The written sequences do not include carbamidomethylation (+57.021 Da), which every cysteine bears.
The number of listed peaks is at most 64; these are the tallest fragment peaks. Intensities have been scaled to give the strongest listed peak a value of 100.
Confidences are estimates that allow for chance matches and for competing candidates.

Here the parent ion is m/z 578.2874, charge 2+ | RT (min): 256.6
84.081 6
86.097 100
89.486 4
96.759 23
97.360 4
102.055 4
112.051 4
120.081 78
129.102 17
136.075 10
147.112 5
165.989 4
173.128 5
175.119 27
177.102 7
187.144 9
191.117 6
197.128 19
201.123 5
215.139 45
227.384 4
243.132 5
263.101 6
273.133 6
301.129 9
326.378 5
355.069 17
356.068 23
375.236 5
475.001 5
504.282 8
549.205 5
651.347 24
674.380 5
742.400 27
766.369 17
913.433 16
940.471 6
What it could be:
- ELFDFESIR	0.99
Modifications: none
Monoisotopic mass: 1154.5608 Da
Mass error: -0.5 ppm
Share of listed intensity explained: 60%
Cleavages seen: 6 of 8
Protein: phosphoglucomutase (alpha-D-glucose-1,6-bisphosphate-dependent) (TRIADDRAFT_29275, B3S4S6)
Observed mass: 1154.560 Da
Peak identities:
86.10	immonium L/I
102.06	a1
120.08	immonium F
173.13	internal SI-CO
175.12	y1
201.12	internal SI
215.14	a2
243.13	b2
263.10	internal FD
375.24	y3
504.28	y4
651.35	y5
766.37	y6
913.43	y7

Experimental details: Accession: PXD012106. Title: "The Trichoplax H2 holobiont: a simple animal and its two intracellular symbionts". The sample originates from Trichoplax sp. H2. The sample: material: whole animals. The peptides result from digestion with trypsin. Measured on Q Exactive (HCD).